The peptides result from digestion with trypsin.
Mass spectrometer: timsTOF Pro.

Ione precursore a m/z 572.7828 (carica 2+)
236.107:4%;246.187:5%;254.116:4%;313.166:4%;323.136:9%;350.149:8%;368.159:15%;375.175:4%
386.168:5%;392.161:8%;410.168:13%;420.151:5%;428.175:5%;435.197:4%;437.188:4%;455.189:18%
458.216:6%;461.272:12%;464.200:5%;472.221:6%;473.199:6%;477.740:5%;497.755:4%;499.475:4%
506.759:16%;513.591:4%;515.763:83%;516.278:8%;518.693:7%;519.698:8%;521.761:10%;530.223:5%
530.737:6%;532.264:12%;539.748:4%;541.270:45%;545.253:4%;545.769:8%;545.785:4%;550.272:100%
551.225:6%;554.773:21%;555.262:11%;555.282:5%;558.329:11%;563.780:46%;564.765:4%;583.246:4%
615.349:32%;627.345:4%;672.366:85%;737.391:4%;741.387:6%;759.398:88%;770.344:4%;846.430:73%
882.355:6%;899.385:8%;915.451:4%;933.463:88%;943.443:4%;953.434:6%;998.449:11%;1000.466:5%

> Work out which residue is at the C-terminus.
Residue: lysine (K).

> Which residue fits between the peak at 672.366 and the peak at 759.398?
Gap: 87.032 | Match: serine (S) | Residue mass: 87.032

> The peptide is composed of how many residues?
Its length is 12 residues.

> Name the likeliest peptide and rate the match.
[Carbamidomethyl]-GPSSSGGPSQVK (confidence 85%)

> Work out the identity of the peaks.
368.159 = b4-H2O+; 386.168 = b4+; 455.189 = b5-H2O+; 461.272 = y4+; 473.199 = b5+; 506.759 = y11-H2O++; 515.763 = y11++; 530.223 = b6+; 558.329 = y5+; 563.780 = prec-H2O++; 615.349 = y6+; 672.366 = y7+; 741.387 = y8-H2O+; 759.398 = y8+; 846.430 = y9+; 882.355 = b10-NH3+; 899.385 = b10+; 915.451 = y10-H2O+; 933.463 = y10+; 998.449 = b11+

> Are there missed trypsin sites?
None were missed.

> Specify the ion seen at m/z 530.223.
That peak, m/z 530.223, is b6+: the first 6 residues (GPSSSG), charge 1+.

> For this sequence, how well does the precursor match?
The computed m/z is 572.7833; the error is therefore -0.8 ppm.